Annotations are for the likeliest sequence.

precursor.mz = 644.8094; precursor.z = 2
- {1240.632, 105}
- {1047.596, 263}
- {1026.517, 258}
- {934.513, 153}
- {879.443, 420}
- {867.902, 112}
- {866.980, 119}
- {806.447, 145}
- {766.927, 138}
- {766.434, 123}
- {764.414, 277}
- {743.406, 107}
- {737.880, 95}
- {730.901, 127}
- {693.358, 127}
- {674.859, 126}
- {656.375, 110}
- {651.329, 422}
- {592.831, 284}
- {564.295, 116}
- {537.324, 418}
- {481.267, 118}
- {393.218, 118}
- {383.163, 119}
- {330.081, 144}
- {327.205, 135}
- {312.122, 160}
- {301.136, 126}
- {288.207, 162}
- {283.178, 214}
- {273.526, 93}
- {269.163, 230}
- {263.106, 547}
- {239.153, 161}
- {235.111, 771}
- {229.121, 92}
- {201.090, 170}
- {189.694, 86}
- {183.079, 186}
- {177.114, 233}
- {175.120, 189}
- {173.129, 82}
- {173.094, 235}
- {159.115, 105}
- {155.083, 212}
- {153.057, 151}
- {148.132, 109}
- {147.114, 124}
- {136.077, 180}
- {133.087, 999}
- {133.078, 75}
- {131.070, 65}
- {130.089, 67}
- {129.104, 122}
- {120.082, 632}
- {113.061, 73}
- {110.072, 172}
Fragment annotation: 120.08 is imm F, 175.12 is y1, 235.11 is a2, 263.11 is b2, 564.30 is y4, 651.33 is y5, 764.41 is y6, 879.44 is y7, 1026.52 is y8
Proposed peptide: DFFDLSQNFR (secure, 99%)
Mods: none | Calculated mass: 1287.5884 Da | Mass error: +12.3 ppm | Explained intensity: 32%

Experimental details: For digestion, trypsin was used. Spectra from Orbitrap Fusion, fragmentation method HCD.